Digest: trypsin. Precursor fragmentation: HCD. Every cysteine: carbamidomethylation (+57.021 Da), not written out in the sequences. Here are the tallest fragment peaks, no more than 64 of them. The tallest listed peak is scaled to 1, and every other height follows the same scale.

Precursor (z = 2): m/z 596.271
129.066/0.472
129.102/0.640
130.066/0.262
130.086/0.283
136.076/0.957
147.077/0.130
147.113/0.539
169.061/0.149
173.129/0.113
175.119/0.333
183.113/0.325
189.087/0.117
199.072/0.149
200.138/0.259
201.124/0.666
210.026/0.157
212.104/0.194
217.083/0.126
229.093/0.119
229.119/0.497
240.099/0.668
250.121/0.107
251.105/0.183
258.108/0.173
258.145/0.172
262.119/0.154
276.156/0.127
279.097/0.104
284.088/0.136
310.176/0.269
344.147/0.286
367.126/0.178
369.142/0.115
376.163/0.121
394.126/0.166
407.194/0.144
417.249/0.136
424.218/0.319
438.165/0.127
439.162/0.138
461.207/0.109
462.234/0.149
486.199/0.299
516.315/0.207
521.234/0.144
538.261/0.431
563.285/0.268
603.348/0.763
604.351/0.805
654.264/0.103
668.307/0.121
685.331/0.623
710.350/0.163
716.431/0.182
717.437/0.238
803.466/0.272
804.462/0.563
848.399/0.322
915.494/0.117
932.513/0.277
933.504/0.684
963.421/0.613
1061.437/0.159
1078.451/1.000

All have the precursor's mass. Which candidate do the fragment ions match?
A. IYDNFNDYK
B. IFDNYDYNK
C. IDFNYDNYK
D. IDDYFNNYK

D, i.e. IDDYFNNYK.

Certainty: 99%
Ion assignments: 129.102 -> y1-H2O | 130.086 -> y1-NH3 | 136.076 -> imm Y | 147.113 -> y1 | 201.124 -> a2 | 229.119 -> b2 | 310.176 -> y2 | 344.147 -> b3 | 376.163 -> internal FNN | 394.126 -> internal DDY | 407.194 -> y3-NH3 | 424.218 -> y3 | 521.234 -> y4-NH3 | 538.261 -> y4 | 668.307 -> y5-NH3 | 685.331 -> y5 | 848.399 -> y6 | 963.421 -> y7 | 1061.437 -> y8-NH3 | 1078.451 -> y8
Another precursor seems to contribute: EQESISVLER/2 at m/z 595.31, with 175.119 -> y1 | 258.108 -> b2 | 417.249 -> y3 | 516.315 -> y4 | 603.348 -> y5 | 716.431 -> y6 | 803.466 -> y7